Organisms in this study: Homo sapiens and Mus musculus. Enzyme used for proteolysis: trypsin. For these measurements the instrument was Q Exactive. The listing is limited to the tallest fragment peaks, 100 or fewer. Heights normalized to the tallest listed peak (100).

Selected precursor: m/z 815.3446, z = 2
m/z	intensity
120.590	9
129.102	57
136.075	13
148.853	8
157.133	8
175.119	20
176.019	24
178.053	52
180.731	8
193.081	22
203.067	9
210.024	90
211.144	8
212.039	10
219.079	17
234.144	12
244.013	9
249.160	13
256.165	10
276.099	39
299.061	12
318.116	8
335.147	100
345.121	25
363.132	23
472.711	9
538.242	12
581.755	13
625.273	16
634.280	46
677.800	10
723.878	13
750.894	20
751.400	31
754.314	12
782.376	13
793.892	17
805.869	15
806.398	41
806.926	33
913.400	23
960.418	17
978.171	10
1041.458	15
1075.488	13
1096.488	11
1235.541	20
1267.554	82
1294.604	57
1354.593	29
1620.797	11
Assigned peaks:
y2	193.081
y8	913.400
y9	1041.458
y11	1267.554
y11(2+)	634.280
y12	1354.593
y12(2+)	677.800
b3	276.099
b4	363.132
b9	960.418
b11	1235.541
y11-H2O(2+)	625.273
b4-H2O	345.121
b14-NH3(2+)	754.314
Putative peptide: SGMSPEQSRFQSDSS
Certainty: confident
Other possibilities: none close
Molecular formula: C64H100N20O28S; Calculated mass: 1628.6737 Da; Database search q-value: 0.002; Neutral mass: 1628.675 Da; Order not fixed by the main ion series: S1-M3, P5-E6, S8-R9, F10-Q11, S12-D13